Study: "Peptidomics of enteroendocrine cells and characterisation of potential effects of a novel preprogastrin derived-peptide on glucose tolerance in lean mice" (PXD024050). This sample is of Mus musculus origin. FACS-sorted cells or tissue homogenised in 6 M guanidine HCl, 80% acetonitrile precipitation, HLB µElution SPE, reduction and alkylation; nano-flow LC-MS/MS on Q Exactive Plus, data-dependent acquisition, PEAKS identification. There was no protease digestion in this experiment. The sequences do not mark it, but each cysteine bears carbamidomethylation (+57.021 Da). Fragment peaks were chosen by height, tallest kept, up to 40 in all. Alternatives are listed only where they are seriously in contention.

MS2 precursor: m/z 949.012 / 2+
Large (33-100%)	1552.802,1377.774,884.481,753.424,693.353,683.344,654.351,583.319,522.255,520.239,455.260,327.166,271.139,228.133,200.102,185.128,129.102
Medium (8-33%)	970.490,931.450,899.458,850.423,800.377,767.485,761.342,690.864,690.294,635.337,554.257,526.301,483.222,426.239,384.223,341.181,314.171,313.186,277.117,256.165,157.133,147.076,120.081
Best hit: AQAALQAVNSVQSGNLALAA
Assignment confidence: very likely
Formula: C80H137N25O28
Calculated monoisotopic mass: 1896.0065 Da
Bonds covered: 7 of 19
Protein match: Polypyrimidine tract-binding protein 1 (Ptbp1, P17225)
Organism: Mus musculus
Labelled peaks: 200.102 [b2+], 256.165 [y3-H2O+], 271.139 [b3+], 313.186 [internal ALQ], 384.223 [internal QAAL], 455.260 [b5+], 583.319 [b6+], 654.351 [b7+], 753.424 [b8+], 1552.802 [b16+]